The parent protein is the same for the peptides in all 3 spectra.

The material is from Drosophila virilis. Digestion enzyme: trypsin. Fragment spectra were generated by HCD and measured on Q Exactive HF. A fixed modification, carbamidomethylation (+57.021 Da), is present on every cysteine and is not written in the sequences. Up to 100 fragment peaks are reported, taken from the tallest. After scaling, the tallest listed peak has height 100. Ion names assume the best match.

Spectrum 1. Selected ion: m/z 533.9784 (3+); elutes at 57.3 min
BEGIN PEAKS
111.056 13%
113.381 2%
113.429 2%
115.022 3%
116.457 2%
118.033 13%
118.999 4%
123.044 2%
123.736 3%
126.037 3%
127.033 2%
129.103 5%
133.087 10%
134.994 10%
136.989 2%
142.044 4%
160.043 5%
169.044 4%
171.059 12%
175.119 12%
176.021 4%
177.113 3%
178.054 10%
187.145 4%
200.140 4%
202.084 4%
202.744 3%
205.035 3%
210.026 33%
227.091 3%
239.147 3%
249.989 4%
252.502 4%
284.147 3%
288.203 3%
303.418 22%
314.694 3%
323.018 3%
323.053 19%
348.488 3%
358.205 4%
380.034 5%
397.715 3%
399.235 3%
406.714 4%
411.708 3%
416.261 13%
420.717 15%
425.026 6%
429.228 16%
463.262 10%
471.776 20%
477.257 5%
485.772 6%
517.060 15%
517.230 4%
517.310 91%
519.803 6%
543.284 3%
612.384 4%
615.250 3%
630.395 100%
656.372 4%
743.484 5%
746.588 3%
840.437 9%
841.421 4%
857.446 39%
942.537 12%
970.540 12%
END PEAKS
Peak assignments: {"175.119": "y1 +R", "288.203": "y2 +L", "416.261": "y3 +Q", "517.310": "y4 +T", "630.395": "y5 +L", "743.484": "y6 +I", "543.284": "b4", "656.372": "b5 +L", "857.446": "b7 +SN", "429.228": "b7 2+", "970.540": "b8 +I", "485.772": "b8 2+", "399.235": "y3-NH3", "612.384": "y5-H2O", "420.717": "b7-NH3 2+", "477.257": "b8-NH3 2+", "942.537": "a8", "202.084": "int(SN)"}
Candidate sequences:
* KREELSNILTQLR, probability 0.99

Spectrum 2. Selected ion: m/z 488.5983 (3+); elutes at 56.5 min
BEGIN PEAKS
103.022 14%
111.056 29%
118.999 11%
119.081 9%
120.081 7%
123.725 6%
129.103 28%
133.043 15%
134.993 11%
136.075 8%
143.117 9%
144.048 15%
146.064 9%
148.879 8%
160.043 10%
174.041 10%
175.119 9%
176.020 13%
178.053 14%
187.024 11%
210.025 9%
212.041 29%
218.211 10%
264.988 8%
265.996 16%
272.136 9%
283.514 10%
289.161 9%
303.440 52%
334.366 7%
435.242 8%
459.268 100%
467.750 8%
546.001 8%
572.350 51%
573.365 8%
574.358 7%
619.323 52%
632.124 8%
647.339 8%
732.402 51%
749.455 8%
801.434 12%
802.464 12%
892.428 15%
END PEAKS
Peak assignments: {"175.119": "y1 +R", "289.161": "y2 +N", "459.268": "y4 +GL", "572.350": "y5 +I", "647.339": "y10 2+", "619.323": "b5", "732.402": "b6 +L", "892.428": "b7 +C", "272.136": "y2-NH3", "143.117": "a2", "133.043": "imm C(cam)", "136.075": "imm Y"}
Candidate sequences:
* AVRYELCIGLNR, probability 0.99

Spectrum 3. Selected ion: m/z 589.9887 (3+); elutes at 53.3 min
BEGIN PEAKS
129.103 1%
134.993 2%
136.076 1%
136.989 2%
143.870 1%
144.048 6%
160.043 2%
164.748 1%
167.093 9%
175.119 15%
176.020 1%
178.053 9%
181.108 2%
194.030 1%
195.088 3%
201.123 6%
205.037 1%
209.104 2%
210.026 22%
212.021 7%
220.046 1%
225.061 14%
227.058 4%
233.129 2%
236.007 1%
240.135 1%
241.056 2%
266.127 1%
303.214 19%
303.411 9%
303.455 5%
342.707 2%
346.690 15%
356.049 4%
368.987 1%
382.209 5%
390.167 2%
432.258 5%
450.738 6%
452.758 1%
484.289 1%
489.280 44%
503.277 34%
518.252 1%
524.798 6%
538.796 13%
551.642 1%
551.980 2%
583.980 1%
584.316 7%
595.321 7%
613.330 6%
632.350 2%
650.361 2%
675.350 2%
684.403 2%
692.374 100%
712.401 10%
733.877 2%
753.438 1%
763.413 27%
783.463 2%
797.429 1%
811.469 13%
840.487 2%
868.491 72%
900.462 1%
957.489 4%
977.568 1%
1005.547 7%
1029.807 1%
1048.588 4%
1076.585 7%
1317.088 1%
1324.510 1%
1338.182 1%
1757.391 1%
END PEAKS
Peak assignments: {"175.119": "y1 +R", "303.214": "y2 +K", "432.258": "y3 +E", "595.321": "y4 +Y", "692.374": "y5 +P", "346.690": "y5 2+", "763.413": "y6 +A", "382.209": "y6 2+", "900.462": "y7 +H", "450.738": "y7 2+", "957.489": "y8 +G", "484.289": "b4", "613.330": "b5 +E", "712.401": "b6 +V", "811.469": "b7 +V", "868.491": "b8 +G", "1005.547": "b9 +H", "503.277": "b9 2+", "1076.585": "b10 +A", "538.796": "b10 2+", "797.429": "b14 2+", "675.350": "y5-NH3", "201.123": "a2", "684.403": "a6", "1048.588": "a10", "583.980": "prec-H2O 3+", "584.316": "prec-NH3 3+", "167.093": "int(GH-CO)", "181.108": "int(HA-CO)", "195.088": "int(GH)", "209.104": "int(HA)", "266.127": "int(GHA)", "390.167": "int(PYE)", "136.076": "imm Y"}
Candidate sequences:
* DLVREVVGHAPYEKR, probability 0.99

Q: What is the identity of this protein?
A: 60S ribosomal protein L36 (Dvir\GJ14783, B4MEG0).

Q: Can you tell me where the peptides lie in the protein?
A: AVRYELCIGLNR (2-13), DLVREVVGHAPYEKR (52-66), KREELSNILTQLR (96-108).

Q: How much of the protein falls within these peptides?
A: Together they cover 40 out of 115 residues (35%).